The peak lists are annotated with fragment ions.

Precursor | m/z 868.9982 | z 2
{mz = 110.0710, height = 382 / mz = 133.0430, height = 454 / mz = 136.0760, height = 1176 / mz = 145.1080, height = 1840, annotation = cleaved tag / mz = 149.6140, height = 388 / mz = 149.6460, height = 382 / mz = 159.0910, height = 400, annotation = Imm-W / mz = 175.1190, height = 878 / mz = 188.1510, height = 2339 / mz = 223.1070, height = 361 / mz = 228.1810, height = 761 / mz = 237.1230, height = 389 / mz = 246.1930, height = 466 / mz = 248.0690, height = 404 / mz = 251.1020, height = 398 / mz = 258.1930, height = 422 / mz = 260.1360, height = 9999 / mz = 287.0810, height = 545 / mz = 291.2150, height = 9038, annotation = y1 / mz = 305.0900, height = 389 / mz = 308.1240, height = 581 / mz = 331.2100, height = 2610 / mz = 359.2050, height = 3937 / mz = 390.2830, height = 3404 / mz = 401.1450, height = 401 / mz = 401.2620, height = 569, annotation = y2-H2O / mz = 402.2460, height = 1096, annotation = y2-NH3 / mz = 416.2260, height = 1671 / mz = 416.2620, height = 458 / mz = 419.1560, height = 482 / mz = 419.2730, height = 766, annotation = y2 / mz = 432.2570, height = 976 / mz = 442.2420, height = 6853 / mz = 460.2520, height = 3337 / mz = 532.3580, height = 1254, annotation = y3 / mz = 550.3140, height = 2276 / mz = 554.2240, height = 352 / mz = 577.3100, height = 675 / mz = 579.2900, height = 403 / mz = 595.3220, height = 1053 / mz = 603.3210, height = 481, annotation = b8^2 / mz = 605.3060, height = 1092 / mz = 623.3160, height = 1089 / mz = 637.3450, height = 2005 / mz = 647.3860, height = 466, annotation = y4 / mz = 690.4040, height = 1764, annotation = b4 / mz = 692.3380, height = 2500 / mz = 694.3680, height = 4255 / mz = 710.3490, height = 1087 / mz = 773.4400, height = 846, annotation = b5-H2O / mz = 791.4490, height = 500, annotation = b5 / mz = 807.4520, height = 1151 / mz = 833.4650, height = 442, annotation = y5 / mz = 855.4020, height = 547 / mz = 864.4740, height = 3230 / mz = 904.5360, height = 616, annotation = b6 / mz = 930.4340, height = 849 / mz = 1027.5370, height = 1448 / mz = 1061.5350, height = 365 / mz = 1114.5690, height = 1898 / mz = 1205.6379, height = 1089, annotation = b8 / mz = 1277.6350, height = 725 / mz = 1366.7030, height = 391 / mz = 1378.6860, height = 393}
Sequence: [iTRAQ4plex]-K[iTRAQ4plex]SADTLWDIQK[iTRAQ4plex]
Estimated probability: 98%
Calculated mass: 1735.9834 Da; Precursor mass error: -0.9 ppm; Matched intensity: 23%; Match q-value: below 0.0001; From protein: L-lactate dehydrogenase B chain (Ldhb, P16125); Organism: Mus musculus; Stretches of unproven order: K1-D4

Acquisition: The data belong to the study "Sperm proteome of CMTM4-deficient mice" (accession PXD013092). Taxonomy: Mus musculus. Experimental condition: material: sperm; itraq mix: Cmtm4 knockout and wild type. The proteins had been digested by trypsin. Note that the instrument was Q Exactive.